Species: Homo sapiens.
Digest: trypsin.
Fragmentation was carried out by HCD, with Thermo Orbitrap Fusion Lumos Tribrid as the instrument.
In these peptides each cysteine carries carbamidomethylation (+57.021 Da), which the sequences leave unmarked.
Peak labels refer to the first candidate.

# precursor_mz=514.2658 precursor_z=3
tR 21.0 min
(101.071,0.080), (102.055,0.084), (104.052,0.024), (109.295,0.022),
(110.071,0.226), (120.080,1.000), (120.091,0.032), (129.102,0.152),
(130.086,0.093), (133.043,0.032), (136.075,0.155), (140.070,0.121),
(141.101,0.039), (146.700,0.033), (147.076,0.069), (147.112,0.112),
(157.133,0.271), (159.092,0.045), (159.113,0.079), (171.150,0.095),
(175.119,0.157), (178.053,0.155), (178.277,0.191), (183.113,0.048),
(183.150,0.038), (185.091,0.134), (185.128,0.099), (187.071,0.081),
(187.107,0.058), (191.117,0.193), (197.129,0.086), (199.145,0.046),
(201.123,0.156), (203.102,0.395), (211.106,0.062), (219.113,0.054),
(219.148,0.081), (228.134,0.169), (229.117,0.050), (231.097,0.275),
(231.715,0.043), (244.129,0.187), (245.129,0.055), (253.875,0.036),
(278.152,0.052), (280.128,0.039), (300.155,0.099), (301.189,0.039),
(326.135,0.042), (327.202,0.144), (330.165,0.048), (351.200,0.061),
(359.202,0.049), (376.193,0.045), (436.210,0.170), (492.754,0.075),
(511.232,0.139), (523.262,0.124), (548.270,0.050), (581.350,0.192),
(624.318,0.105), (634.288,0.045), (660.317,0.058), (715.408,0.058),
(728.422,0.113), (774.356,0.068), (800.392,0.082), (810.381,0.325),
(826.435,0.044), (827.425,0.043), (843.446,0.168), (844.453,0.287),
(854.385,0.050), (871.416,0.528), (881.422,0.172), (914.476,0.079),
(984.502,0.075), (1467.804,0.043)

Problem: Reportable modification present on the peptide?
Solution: Modifications to report: none.

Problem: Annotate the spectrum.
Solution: 175.12 is y1+; 376.19 is y3+; 523.26 is y4+; 660.32 is y5+; 774.36 is y6+; 871.42 is y7+; 436.21 is y7++; 984.50 is y8+; 492.75 is y8++; 231.10 is b2+; 330.17 is b3+; 854.39 is y7-NH3+; 548.27 is y9-NH3++; 203.10 is a2+; 327.20 is internal VVQ; 101.07 is Imm-Q; 102.06 is Imm-E; 110.07 is Imm-H; 120.08 is Imm-F

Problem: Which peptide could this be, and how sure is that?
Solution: TEVVQLPNHFSNR
ID confidence: firm, 99%

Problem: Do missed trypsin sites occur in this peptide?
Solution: Zero missed sites.

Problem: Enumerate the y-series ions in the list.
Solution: y1, y3, y4, y5, y6, y7 and y8.